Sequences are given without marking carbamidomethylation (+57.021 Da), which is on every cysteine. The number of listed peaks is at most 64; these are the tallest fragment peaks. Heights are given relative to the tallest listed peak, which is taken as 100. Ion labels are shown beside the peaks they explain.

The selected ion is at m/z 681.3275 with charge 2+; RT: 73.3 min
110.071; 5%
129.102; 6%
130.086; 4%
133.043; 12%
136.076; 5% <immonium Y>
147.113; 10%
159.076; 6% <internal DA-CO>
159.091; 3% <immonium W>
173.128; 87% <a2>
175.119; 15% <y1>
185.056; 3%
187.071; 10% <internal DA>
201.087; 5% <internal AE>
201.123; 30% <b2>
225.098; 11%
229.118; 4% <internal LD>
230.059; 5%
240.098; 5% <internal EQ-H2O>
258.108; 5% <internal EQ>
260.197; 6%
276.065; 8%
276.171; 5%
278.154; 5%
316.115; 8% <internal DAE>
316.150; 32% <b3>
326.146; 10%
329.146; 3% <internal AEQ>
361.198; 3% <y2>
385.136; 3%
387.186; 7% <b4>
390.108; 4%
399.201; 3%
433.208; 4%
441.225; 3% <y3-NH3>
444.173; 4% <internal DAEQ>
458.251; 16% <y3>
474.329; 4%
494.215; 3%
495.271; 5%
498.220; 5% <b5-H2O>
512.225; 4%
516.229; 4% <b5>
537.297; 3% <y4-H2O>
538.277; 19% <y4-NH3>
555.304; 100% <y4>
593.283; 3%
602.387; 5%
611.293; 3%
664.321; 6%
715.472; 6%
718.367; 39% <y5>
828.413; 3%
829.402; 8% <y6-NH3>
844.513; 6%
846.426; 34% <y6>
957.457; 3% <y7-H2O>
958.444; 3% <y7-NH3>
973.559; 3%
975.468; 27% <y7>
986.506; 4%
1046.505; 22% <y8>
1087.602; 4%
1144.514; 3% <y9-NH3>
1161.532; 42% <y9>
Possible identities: {"SLDAEQYPPWR": "99%"}
Molecular formula: C62H88N16O19; Error: -0.5 ppm; Matched intensity: 78%; Observed mass: 1360.640 Da; Residues whose order the peaks leave open: S1-L2

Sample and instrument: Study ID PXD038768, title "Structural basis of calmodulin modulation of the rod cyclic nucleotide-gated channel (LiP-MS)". Sample from Bos taurus. Recorded for this sample: material: rod outer segment membranes. The protein sample was treated with trypsin for digestion. The spectra come from Orbitrap Exploris 480, and fragmentation was by HCD.